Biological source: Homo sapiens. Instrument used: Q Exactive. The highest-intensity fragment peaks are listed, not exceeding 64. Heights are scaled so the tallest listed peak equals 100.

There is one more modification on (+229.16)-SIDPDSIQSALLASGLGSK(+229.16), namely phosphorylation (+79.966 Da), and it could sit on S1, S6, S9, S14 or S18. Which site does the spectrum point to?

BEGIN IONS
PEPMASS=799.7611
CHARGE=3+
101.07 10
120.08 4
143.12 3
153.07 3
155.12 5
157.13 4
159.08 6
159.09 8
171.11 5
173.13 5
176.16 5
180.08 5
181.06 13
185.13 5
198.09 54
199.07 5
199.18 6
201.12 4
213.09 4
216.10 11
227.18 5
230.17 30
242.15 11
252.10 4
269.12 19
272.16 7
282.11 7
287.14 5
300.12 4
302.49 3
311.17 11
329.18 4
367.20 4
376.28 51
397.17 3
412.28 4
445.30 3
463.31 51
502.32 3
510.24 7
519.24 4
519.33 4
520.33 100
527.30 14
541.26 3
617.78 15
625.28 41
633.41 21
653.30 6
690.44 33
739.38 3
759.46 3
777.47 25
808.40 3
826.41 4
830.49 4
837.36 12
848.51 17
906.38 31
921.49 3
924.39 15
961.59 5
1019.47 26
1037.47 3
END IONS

There is a fit between b1 at 397.17, b3 at 625.28 and b5 at 837.36 and S1, and none between b1 at 397.17, b3 at 625.28 and b5 at 837.36 and S6. The site that agrees with b3 at 625.28, b5 at 837.36 and b6 at 924.39 is S1 and not S9. The site that agrees with b3 at 625.28, y6 at 777.47 and y7 at 848.51 is S1 and not S14. The modification is located at S1, i.e. (+229.16)-S(+79.97)IDPDSIQSALLASGLGSK(+229.16).

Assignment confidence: 0.99
Ions assigned: 101.07 = immonium Q, 143.12 = int(GL-CO), 157.13 = int(AL-CO), 159.08 = int(SA), 171.11 = int(GL), 173.13 = int(SI-CO), 185.13 = int(AL), 198.09 = int(QS-H2O), 199.18 = int(LL-CO), 201.12 = int(SI), 213.09 = int(DP), 216.10 = int(QS), 227.18 = int(LL), 230.17 = intact tag, 242.15 = int(IQ), 269.12 = int(QSA-H2O), 272.16 = int(SAL), 282.11 = int(PDS-H2O), 287.14 = int(QSA), 300.12 = int(PDS), 311.17 = int(SIQ-H2O), 329.18 = int(SIQ), 376.28 = y1, 397.17 = b1, 412.28 = b2-H3PO4, 445.30 = y2-H2O, 463.31 = y2, 502.32 = y3-H2O, 520.33 = y3, 527.30 = b3-H3PO4, 541.26 = int(PDSIQ), 625.28 = b3, 633.41 = y4, 690.44 = y5, 739.38 = b5-H3PO4, 759.46 = y6-H2O, 777.47 = y6, 826.41 = b6-H3PO4, 830.49 = y7-H2O, 837.36 = b5, 848.51 = y7, 906.38 = b6-H2O, 924.39 = b6, 961.59 = y8, 1019.47 = b7-H2O, 1037.47 = b7